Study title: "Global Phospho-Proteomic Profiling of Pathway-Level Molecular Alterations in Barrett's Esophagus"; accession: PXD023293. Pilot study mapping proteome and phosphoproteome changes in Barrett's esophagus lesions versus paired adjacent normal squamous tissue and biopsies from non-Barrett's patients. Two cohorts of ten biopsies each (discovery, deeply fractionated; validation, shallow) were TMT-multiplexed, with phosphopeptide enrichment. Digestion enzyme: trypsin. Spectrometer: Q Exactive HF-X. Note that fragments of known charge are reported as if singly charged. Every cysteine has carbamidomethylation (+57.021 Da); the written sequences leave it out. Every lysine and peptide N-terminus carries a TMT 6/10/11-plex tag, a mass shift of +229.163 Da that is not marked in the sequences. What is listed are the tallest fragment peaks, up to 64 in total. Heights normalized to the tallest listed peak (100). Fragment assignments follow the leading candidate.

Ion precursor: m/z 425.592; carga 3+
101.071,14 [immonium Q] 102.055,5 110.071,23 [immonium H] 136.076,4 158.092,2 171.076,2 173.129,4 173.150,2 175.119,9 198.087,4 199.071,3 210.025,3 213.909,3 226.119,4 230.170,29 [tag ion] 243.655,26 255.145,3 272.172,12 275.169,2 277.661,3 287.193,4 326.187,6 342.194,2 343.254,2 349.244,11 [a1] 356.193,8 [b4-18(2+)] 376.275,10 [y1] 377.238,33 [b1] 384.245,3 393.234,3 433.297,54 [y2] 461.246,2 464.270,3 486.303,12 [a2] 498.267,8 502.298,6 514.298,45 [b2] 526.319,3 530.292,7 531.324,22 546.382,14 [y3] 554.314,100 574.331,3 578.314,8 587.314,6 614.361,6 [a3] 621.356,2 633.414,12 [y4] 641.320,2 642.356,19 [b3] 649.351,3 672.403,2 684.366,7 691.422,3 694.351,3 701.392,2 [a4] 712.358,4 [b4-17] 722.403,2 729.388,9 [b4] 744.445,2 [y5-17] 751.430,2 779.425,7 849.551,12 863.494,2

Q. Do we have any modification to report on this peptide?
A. No, nothing to report.

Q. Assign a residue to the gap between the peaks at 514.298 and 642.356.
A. Measured gap 128.058 versus residue mass 128.059: a match to glutamine (Q).

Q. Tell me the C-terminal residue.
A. Residue: lysine (K).

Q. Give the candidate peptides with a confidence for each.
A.
1. FHQSIGK	99%

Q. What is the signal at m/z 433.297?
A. The ion at m/z 433.297 is y2, corresponding to the last 2 residues (GK), charge 1+.